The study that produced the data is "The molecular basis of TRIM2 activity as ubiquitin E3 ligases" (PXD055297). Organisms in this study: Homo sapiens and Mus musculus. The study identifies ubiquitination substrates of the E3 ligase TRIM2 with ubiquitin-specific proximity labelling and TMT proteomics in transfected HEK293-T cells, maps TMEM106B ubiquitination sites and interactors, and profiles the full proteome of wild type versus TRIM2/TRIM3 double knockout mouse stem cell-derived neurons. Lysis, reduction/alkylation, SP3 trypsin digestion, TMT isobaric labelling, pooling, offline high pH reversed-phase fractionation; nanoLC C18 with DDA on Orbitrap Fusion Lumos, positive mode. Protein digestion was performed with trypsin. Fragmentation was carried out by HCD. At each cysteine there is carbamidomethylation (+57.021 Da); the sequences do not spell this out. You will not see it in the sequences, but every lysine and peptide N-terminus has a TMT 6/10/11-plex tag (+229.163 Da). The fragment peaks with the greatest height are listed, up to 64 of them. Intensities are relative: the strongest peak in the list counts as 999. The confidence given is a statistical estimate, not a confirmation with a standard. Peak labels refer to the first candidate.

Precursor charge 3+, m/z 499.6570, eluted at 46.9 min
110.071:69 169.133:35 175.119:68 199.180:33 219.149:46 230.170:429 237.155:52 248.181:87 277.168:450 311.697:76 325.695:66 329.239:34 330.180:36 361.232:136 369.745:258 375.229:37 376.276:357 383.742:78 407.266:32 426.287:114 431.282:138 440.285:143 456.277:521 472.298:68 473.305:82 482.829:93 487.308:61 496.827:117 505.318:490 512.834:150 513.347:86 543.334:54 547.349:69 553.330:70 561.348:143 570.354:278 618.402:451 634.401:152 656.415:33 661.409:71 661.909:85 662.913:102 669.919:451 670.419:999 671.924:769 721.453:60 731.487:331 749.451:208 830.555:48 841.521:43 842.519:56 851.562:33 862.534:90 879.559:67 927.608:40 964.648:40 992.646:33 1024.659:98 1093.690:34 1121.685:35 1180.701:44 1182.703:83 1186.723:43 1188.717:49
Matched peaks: 376.28 (y1), 505.32 (y2), 618.40 (y3), 731.49 (y4), 830.56 (y5), 927.61 (y6), 1024.66 (y7), 512.83 (y7(2+)), 473.31 (b2), 237.16 (b2(2+)), 570.35 (b3), 383.74 (b5(2+)), 879.56 (b6), 440.29 (b6(2+)), 992.65 (b7), 496.83 (b7(2+)), 1121.69 (b8), 561.35 (b8(2+)), 487.31 (y2-H2O), 407.27 (y5-NH3(2+)), 456.28 (b2-NH3), 553.33 (b3-NH3), 277.17 (b3-NH3(2+)), 325.70 (b4-NH3(2+)), 749.45 (b5-NH3), 375.23 (b5-NH3(2+)), 862.53 (b6-NH3), 431.28 (b6-H2O(2+)), 851.56 (a6), 964.65 (a7), 1093.69 (a8), 230.17 (intact tag)
Proposed peptide: SRPPVLLEK
Conf.: 99%
PTMs: only the fixed ones; Molecular formula: C63[13C]8H123N15[15N]2O17; Monoisotopic mass: 1495.9492 Da; Precursor mass error: -0.0 ppm; Intensity explained: 54%; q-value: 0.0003; Measured neutral mass: 1495.949 Da